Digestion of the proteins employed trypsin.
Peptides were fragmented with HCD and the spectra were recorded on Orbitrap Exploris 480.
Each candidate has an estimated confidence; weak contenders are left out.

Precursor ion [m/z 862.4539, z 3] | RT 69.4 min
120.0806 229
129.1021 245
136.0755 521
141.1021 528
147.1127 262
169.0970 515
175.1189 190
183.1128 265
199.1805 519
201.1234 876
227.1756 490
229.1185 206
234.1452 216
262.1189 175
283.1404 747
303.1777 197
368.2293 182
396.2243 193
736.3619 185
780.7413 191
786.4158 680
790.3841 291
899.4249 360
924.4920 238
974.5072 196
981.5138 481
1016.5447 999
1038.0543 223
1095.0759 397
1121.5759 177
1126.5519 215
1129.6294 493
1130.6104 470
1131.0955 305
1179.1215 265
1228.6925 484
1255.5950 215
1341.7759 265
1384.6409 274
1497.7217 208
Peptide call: EVPANLNDDLYIVLPTRVEEASK
Estimated confidence: 0.99
Precursor mass error: +0.6 ppm; Share of listed intensity explained: 62%; Bond coverage: 11 of 22; Precursor neutral mass: 2584.340 Da; Residues the ladder does not order: E1-V2, P3-A4, D8-Y11, P15-A21
Peak identities:
120.0806 229 n/a
129.1021 245 y1-H2O
136.0755 521 immonium Y
141.1021 528 internal PA-CO
147.1127 262 y1
169.0970 515 internal PA
175.1189 190 n/a
183.1128 265 n/a
199.1805 519 n/a
201.1234 876 a2
227.1756 490 n/a
229.1185 206 b2
234.1452 216 y2
262.1189 175 n/a
283.1404 747 internal PAN
303.1777 197 n/a
368.2293 182 n/a
396.2243 193 internal PANL
736.3619 185 n/a
780.7413 191 n/a
786.4158 680 y21³⁺
790.3841 291 n/a
899.4249 360 n/a
924.4920 238 y16²⁺
974.5072 196 n/a
981.5138 481 y17²⁺
1016.5447 999 y9
1038.0543 223 y18²⁺
1095.0759 397 y19²⁺
1121.5759 177 n/a
1126.5519 215 n/a
1129.6294 493 y10
1130.6104 470 n/a
1131.0955 305 n/a
1179.1215 265 y21²⁺
1228.6925 484 y11
1255.5950 215 n/a
1341.7759 265 y12
1384.6409 274 n/a
1497.7217 208 n/a